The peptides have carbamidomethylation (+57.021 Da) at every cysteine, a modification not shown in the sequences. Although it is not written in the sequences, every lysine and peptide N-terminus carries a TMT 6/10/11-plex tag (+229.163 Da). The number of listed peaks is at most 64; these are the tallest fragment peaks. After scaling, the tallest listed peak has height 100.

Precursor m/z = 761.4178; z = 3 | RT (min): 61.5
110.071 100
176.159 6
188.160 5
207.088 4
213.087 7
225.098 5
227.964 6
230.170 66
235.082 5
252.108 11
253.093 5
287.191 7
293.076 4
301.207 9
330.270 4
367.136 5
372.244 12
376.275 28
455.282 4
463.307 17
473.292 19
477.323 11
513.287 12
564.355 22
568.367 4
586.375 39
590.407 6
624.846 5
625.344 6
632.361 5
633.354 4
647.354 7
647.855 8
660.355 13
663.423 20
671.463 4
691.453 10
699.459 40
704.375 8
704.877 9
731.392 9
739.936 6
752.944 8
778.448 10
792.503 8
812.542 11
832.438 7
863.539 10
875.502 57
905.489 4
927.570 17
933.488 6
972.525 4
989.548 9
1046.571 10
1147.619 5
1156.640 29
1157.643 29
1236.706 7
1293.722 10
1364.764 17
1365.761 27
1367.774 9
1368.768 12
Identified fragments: y(1) +K 376.275, y(2) +S 463.307, y(3) +T 564.355, y(4) +V 663.423, y(5) +D 778.448, y(6) +P 875.502, y(7) +N 989.548, b(1) +A 301.207, b(2) +A 372.244, b(3) +T 473.292, b(4) +L 586.375, b(5) +L 699.459, b(6) +L 812.542, b(7) +D 927.570, b(9) +ND 1156.640, b(10)++ +H 647.354, b(11)++ +N 704.375, y(7)-NH3 972.525, b(3)-H2O 455.282, b(4)-H2O 568.367, a(5) 671.463, internal PD 213.087, internal DH-CO 225.098, internal HN 252.108, internal DH 253.093, internal NDH 367.136, immonium H 110.071, tag ion 230.170, b(10)++ iso1 647.855, b(11)++ iso1 704.877, b(9) iso1 1157.643
Match: AATLLLDNDHNPDVTSK
Confidence in the match: 99%
Alternative assignments: none
Theoretical neutral mass: 2281.2320 Da
Share of listed intensity explained: 70%
Backbone bonds with an ion: 15 of 16
Precursor neutral mass: 2281.232 Da
Order not fixed by the main ion series: N8-D9

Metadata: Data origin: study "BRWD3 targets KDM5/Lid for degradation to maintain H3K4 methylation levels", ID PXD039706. Derived from Drosophila melanogaster. Conditions of this sample: material: embryos; time: 18-24 h after egg laying; extract: anti-HA immunoprecipitation; mixed conditions: BRWD3-HA IP and Oregon-R control IP, 3 replicates each. Proteolysis was carried out with trypsin. Instrument used: Orbitrap Fusion. Fragmentation used: HCD.